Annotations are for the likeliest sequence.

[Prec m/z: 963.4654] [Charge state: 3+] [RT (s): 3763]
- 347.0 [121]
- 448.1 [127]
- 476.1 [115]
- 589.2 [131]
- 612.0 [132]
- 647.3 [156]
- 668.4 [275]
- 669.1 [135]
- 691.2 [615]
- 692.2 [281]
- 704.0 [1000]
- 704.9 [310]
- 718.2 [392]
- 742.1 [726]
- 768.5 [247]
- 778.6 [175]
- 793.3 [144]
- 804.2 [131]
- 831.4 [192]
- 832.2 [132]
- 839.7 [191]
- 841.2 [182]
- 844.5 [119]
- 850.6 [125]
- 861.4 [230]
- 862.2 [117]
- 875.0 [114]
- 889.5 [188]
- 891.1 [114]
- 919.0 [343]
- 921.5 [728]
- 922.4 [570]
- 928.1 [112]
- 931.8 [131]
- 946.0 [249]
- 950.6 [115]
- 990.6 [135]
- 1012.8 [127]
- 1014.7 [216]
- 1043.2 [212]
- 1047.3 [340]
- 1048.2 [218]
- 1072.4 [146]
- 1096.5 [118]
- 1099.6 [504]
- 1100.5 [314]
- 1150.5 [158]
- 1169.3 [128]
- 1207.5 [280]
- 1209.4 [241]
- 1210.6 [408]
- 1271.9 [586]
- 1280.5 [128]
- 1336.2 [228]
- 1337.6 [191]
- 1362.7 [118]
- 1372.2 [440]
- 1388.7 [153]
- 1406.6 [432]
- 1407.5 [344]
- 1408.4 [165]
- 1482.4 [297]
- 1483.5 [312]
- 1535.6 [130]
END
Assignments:
| m/z | ion |
|---|---|
| 347.0 | y3 |
| 476.1 | y4 |
| 589.2 | y5 |
| 691.2 | b6 |
| 692.2 | b6 iso1 |
| 704.0 | y13^2+ |
| 742.1 | b13^2+ |
| 768.5 | y14^2+ |
| 804.2 | y7 |
| 839.7 | b15^2+ |
| 861.4 | y8 |
| 862.2 | y8 iso1 |
| 919.0 | y17^2+ |
| 921.5 | b16^2+ |
| 990.6 | y9 |
| 1014.7 | b18^2+ |
| 1043.2 | b19^2+ |
| 1047.3 | y10 |
| 1048.2 | y10 iso1 |
| 1099.6 | y20^2+ |
| 1150.5 | b21^2+ |
| 1207.5 | b22^2+ |
| 1210.6 | y11 |
| 1271.9 | b23^2+ |
| 1336.2 | b24^2+ |
| 1362.7 | b25-18^2+ |
| 1406.6 | y13 |
| 1407.5 | y13 iso1 |
| 1482.4 | b13 |
| 1483.5 | b13 iso1 |
| 1535.6 | y14 |
Top candidate: HEDLPVPTYSTLEPVYGEGSQLEEAK (almost certain, 99%)
Modified residues: none | Formula: C128H194N30O46 | Intensity explained: 61% | Stretches of unproven order: H1-V6, P7-Y9, S10-L12, P14-V15, S20-Q21, A25-K26

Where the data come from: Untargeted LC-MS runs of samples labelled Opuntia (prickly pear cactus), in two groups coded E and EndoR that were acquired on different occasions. Protein digestion was performed with trypsin. The spectra were recorded with CID fragmentation. The fragment scans are low resolution (about ±0.5 m/z).